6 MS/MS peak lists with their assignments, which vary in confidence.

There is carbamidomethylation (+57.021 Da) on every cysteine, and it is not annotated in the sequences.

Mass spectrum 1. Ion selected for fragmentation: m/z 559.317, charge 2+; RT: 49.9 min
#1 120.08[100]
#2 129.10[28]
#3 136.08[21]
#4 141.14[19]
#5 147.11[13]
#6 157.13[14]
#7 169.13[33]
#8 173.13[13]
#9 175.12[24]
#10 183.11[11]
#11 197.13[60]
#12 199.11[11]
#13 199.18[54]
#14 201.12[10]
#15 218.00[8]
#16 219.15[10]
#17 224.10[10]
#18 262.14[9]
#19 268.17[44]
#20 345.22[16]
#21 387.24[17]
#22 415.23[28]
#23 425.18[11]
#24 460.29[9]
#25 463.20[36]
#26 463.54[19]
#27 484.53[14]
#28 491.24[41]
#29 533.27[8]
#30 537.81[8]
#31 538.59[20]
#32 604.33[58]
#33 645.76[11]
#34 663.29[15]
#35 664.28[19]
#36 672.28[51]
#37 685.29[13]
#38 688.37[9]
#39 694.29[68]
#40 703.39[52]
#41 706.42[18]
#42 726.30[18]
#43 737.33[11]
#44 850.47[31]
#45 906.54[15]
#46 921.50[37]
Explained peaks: nothing assigned
Rank 1: unknown

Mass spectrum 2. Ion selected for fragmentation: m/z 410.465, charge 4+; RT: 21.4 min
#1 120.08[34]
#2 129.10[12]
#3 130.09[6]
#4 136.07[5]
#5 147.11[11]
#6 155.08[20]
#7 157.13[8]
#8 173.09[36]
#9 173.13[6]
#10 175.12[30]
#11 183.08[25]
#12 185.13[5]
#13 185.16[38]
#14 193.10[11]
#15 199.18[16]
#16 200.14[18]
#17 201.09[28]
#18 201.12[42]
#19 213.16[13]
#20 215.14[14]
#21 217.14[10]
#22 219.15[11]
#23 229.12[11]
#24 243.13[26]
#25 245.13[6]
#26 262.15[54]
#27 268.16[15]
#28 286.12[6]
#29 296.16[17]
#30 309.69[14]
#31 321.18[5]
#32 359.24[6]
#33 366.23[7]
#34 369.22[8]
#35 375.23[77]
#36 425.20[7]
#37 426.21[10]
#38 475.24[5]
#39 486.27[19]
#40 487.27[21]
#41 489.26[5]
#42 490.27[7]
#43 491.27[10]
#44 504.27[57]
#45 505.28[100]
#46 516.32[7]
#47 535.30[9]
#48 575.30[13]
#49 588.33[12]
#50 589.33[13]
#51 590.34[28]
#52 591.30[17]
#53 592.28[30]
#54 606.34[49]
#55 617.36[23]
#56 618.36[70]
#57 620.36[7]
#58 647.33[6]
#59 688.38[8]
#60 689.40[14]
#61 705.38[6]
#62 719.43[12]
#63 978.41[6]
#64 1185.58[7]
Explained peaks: nothing assigned
Rank 1: no peptide assigned

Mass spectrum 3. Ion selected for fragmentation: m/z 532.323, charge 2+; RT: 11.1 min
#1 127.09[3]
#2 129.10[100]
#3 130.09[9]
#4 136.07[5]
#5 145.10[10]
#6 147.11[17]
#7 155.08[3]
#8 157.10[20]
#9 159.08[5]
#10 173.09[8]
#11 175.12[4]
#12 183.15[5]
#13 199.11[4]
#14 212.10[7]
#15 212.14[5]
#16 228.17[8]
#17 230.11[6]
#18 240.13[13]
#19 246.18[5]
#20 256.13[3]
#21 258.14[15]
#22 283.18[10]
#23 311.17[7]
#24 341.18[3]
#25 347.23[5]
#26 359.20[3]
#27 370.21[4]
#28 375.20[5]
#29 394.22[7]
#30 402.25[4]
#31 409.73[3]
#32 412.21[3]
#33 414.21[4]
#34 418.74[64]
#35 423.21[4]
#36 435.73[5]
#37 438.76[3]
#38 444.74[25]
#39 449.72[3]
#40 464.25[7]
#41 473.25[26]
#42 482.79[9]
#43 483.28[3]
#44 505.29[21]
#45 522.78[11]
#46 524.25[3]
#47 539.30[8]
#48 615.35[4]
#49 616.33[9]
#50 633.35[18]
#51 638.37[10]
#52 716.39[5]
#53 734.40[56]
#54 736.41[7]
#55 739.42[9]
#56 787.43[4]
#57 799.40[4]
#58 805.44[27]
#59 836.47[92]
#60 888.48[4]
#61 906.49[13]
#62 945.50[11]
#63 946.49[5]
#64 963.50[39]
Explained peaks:
y1+ +R	175.12
y3+ +NL	402.25
y4+ +H	539.30
y5+ +V	638.37
y6+ +T	739.42
y6++	370.21
y7+ +P	836.47
y7++	418.74
y8++ +K	482.79
b2+ +VK	228.17
y7-H2O++	409.73
Rank 1: VKPTVHNLR
Match probability: 0.98
Monoisotopic mass: 1062.6298 Da | Protein: DNaJ domain (Prokaryotic heat shock protein) (dnj-12, O45502)

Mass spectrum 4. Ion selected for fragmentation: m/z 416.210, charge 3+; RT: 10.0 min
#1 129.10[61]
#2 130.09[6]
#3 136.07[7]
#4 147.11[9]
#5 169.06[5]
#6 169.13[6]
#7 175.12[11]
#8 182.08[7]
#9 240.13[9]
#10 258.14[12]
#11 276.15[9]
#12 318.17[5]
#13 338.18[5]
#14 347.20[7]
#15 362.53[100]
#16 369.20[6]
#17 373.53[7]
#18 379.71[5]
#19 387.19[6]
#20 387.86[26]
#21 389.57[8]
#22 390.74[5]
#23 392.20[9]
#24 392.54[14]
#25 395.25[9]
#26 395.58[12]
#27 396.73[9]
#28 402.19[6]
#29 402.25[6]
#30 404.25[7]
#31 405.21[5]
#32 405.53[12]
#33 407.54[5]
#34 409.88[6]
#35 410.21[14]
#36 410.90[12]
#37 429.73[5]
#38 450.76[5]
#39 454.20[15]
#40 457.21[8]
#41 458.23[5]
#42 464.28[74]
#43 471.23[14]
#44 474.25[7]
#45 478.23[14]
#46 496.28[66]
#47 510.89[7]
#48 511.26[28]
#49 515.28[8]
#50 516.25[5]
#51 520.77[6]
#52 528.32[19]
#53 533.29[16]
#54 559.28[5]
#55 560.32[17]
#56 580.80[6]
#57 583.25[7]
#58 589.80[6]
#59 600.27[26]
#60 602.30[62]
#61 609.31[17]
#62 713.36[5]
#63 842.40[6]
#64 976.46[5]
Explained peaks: nothing assigned
Rank 1: no reliable match

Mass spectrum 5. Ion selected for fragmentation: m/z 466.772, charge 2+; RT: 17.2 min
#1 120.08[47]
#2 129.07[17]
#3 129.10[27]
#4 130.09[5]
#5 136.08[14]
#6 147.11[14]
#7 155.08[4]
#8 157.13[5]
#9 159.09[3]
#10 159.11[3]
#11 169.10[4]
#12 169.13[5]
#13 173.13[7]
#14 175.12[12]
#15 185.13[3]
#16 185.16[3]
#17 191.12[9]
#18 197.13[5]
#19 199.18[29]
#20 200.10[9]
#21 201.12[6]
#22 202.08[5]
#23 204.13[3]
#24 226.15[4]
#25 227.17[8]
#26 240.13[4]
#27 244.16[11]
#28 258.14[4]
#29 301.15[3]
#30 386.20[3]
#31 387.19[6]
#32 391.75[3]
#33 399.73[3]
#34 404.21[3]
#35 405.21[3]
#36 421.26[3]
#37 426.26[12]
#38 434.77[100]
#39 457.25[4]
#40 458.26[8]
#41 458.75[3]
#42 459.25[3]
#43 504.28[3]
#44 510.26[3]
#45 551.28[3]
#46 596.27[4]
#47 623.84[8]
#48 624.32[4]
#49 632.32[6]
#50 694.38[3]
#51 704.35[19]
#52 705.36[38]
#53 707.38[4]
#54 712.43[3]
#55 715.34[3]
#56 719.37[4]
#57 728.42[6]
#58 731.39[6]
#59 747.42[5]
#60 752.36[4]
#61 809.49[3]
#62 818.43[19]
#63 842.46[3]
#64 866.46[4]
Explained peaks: nothing assigned
Rank 1: no confident match

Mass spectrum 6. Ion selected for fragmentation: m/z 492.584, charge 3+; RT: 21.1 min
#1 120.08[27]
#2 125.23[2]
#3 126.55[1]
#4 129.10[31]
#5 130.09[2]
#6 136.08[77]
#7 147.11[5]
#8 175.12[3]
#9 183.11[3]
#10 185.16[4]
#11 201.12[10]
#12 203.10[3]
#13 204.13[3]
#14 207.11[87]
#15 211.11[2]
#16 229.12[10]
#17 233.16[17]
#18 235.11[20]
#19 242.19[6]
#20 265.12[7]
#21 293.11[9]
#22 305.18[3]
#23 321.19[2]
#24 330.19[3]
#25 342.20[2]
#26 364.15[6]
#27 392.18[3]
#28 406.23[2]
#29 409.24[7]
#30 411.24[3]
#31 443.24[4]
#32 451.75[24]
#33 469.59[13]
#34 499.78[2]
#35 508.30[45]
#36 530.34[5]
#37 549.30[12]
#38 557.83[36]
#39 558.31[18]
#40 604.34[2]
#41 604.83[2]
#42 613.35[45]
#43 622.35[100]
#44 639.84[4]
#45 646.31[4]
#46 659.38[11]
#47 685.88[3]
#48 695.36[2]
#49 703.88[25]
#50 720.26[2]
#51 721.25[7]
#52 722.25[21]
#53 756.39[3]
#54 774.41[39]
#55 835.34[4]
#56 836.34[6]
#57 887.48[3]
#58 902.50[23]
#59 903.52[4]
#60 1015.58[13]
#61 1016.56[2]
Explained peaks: nothing assigned
Rank 1: no confident match

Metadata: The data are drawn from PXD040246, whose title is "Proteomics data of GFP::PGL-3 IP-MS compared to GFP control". The sample comes from Caenorhabditis elegans. Enzyme: trypsin. Setup: Orbitrap Exploris 480, HCD.